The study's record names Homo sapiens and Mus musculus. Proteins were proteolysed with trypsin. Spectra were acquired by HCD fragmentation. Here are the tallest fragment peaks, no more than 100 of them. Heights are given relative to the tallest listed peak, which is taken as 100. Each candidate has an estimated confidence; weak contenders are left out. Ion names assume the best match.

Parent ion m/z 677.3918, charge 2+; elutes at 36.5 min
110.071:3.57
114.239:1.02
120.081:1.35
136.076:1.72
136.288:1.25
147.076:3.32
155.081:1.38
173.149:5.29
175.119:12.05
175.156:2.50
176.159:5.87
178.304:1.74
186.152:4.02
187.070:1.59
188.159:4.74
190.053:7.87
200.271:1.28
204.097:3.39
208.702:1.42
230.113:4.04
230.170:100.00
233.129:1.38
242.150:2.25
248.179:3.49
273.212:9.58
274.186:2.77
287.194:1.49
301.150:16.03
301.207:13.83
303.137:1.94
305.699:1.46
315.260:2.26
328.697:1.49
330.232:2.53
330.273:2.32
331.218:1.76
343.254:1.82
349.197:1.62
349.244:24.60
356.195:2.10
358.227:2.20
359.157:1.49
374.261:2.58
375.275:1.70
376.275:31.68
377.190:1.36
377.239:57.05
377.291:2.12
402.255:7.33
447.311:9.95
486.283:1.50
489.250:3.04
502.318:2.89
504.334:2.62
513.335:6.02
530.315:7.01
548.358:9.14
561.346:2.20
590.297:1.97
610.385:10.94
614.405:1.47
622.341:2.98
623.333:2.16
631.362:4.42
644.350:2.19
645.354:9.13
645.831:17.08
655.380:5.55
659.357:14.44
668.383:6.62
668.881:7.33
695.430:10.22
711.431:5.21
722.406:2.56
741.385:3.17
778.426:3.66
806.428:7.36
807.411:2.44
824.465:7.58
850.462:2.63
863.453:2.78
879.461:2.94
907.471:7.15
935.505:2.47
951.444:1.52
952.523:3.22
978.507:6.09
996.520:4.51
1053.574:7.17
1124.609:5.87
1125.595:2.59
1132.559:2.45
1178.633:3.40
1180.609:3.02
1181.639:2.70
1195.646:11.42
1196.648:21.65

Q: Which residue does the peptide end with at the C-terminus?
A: Lysine (K).

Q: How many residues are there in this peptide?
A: 8 amino acid residues.

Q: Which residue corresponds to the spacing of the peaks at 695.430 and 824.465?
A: That is a gap of 129.035, so it matches glutamate (E) (residue mass 129.043).

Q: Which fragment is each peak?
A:
m/z 376.275: y1
m/z 447.311: y2
m/z 548.358: y3
m/z 695.430: y4
m/z 824.465: y5
m/z 952.523: y6
m/z 1053.574: y7
m/z 301.207: b1
m/z 402.255: b2
m/z 530.315: b3
m/z 659.357: b4
m/z 806.428: b5
m/z 907.471: b6
m/z 978.507: b7
m/z 935.505: y6-NH3
m/z 273.212: a1
m/z 374.261: a2
m/z 502.318: a3
m/z 631.362: a4
m/z 778.426: a5
m/z 668.383: prec-H2O^2
m/z 668.881: prec-NH3^2
m/z 359.157: TQE internal
m/z 120.081: immonium F
m/z 230.170: tag ion

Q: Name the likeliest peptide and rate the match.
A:
  [+229.1629]-ATQEFTAK[+229.1629] - 99%

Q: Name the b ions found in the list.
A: b1, b2, b3, b4, b5, b6 and b7.